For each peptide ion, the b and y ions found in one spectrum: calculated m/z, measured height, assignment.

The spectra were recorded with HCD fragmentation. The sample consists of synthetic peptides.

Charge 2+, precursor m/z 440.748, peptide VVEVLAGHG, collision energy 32
199.14,0.76 "b2"
213.10,0.86 "y2"
270.12,0.78 "y3"
328.19,0.32 "b3"
341.16,0.80 "y4"
454.24,0.72 "y5"
553.31,0.41 "y6"
682.35,1.00 "y7"
781.42,0.26 "y8"

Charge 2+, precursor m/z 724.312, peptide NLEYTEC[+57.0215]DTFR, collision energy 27
175.12,0.05 "y1"
228.13,0.79 "b2"
322.19,0.04 "y2"
357.18,0.51 "b3"
423.24,0.09 "y3"
464.70,0.03 "y7^2"
520.24,0.06 "b4"
538.26,0.07 "y4"
546.23,0.04 "y8^2"
610.75,0.02 "y9^2"
621.29,0.04 "b5"
667.29,0.02 "y10^2"
698.29,0.29 "y5"
827.34,0.28 "y6"
928.38,0.68 "y7"
1091.45,1.00 "y8"
1220.49,0.87 "y9"

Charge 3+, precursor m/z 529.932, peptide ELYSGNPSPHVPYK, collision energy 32
147.11,0.18 "y1"
243.13,0.31 "b2"
310.18,0.09 "y2"
322.18,0.04 "y5^2"
370.71,0.25 "y6^2"
406.20,0.02 "b3"
407.23,1.00 "y3"
414.22,0.06 "y7^2"
462.75,0.95 "y8^2"
493.23,0.02 "b4"
506.30,0.16 "y4"
519.77,0.12 "y9^2"
548.28,0.18 "y10^2"
550.25,0.04 "b5"
591.80,0.51 "y11^2"
643.36,0.08 "y5"
673.33,0.17 "y12^2"
740.41,0.67 "y6"
827.44,0.13 "y7"
924.49,0.70 "y8"
1038.54,0.03 "y9"
1095.56,0.06 "y10"
1182.59,0.04 "y11"

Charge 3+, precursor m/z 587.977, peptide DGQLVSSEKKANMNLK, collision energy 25
173.06,0.10 "b2"
301.11,0.35 "b3"
414.20,0.15 "b4"
473.78,0.10 "y8^2"
581.82,0.10 "y10^2"
625.33,0.80 "y11^2"
674.87,1.00 "y12^2"
690.36,0.05 "y6"
731.41,1.00 "y13^2"

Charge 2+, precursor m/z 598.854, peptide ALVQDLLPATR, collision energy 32
175.12,0.06 "y1"
185.13,0.63 "b2"
276.17,0.02 "y2"
284.20,0.12 "b3"
347.20,0.03 "y3"
412.26,0.02 "b4"
444.26,1.00 "y4"
457.26,0.04 "y8^2"
527.28,0.04 "b5"
557.34,0.36 "y5"
640.37,0.03 "b6"
670.42,0.39 "y6"
785.45,0.73 "y7"
913.51,0.59 "y8"
1012.58,0.18 "y9"

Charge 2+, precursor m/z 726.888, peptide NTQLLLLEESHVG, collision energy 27
216.10,0.29 "b2"
312.17,0.19 "y3"
344.16,0.57 "b3"
399.20,0.20 "y4"
457.24,0.75 "b4"
528.24,0.19 "y5"
570.32,0.45 "b5"
657.28,0.54 "y6"
683.41,0.16 "b6"
770.37,0.91 "y7"
883.45,0.97 "y8"
996.54,1.00 "y9"
1109.62,0.53 "y10"
1237.68,0.21 "y11"